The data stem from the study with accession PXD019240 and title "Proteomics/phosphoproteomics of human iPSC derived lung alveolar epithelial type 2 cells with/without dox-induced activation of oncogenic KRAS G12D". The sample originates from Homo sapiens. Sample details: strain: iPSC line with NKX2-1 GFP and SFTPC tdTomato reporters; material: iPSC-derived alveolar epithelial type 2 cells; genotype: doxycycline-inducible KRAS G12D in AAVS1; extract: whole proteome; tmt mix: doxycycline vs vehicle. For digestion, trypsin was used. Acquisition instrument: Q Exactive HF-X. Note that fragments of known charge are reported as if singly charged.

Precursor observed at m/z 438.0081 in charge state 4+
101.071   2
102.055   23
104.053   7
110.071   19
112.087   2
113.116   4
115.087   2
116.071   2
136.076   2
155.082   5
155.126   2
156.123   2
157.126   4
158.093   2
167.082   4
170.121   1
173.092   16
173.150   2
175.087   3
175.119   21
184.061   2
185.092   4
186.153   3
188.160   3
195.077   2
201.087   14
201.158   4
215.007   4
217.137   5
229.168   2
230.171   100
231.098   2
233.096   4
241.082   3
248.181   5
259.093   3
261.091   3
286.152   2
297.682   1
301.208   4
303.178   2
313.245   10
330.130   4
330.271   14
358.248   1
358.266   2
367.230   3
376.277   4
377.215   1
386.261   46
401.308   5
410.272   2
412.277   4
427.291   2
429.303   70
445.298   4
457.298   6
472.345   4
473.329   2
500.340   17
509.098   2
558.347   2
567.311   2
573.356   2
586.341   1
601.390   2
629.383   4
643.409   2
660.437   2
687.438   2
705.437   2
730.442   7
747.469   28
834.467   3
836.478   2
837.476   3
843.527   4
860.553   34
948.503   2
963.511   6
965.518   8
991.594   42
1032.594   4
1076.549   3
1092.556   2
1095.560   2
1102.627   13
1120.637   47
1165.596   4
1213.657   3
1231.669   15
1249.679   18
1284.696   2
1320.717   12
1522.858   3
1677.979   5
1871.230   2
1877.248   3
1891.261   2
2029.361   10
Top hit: AK[TMT6plex]AEEMLSK[TMT6plex]QR, probability 0.99
Modifications: a TMT 6/10/11-plex tag on K2 and a TMT 6/10/11-plex tag on K9
Molecular formula: C69[13C]8H135N19[15N]2O22S
Share of listed intensity explained: 69%
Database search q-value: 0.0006
Protein match: Growth factor receptor-bound protein 2 (GRB2, P62993)
Location: 68-78
Taxon: Homo sapiens
Peak identities: {"101.071": "imm(Q)", "102.055": "imm(E)", "104.053": "imm(M)", "112.087": "imm(R-NH3)", "158.093": "y(1)-NH3", "173.092": "internal-AE-CO", "175.119": "y(1)", "201.087": "internal-AE", "230.171": "cleaved tag", "231.098": "internal-EE-CO", "233.096": "internal-EM-CO", "241.082": "internal-EE-H2O", "259.093": "internal-EE", "261.091": "internal-EM", "286.152": "y(2)-NH3", "303.178": "y(2)", "330.130": "internal-AEE", "401.308": "a(2)", "412.277": "b(2)-NH3", "427.291": "internal-SK[TMT6plex]-H2O", "429.303": "b(2)", "445.298": "internal-SK[TMT6plex]", "472.345": "a(3)", "500.340": "b(3)", "558.347": "internal-K[TMT6plex]AE", "573.356": "internal-SK[TMT6plex]Q", "601.390": "a(4)", "629.383": "b(4)", "643.409": "y(3)-NH3", "660.437": "y(3)", "730.442": "y(4)-NH3", "747.469": "y(4)", "843.527": "y(5)-NH3", "860.553": "y(5)", "991.594": "y(6)", "1102.627": "y(7)-H2O", "1120.637": "y(7)", "1231.669": "y(8)-H2O", "1249.679": "y(8)", "1320.717": "y(9)", "1677.979": "y(10)"}